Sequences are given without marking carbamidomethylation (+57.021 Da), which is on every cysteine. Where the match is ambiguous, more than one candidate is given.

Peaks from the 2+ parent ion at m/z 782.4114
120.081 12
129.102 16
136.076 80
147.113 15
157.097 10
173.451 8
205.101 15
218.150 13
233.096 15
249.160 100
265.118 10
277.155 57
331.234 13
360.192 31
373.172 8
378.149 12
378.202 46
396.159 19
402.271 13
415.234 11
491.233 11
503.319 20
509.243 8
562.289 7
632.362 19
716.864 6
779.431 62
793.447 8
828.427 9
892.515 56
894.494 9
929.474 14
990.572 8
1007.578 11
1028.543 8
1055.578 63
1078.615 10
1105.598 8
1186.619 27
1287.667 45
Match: LYTMYLFETALAK (near certain, 99%)
PTMs: none
Calculated monoisotopic mass: 1562.8055 Da
Error: +1.8 ppm
Share of listed intensity explained: 86%
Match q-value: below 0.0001
Source protein: Tetratricopeptide repeat-like domain-containing protein (SMUL_0760, A0AA86AKB2)
Position in protein: 93-105
Organism: Sulfurospirillum multivorans
Measured neutral mass: 1562.808 Da
Order not shown by the fragments: L1-Y2
Labelled peaks: 120.081 = immonium F | 129.102 = y1-H2O | 136.076 = immonium Y | 147.113 = y1 | 205.101 = int TM-CO | 218.150 = y2 | 233.096 = int TM | 249.160 = a2 | 265.118 = int YT | 277.155 = b2 | 331.234 = y3 | 360.192 = b3-H2O | 378.149 = int YTM-H2O | 378.202 = b3 | 396.159 = int YTM | 402.271 = y4 | 491.233 = b4-H2O | 503.319 = y5 | 509.243 = b4 | 632.362 = y6 | 716.864 = y12-H2O 2+ | 779.431 = y7 | 892.515 = y8 | 1055.578 = y9 | 1186.619 = y10 | 1287.667 = y11

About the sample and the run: The study's record names Sulfurospirillum multivorans and Sulfurospirillum cavolei NBRC 109482. Sample details: material: cells; extract: crude extract, short SDS gel cleanup. Digested with trypsin. Setup: Orbitrap Fusion, HCD.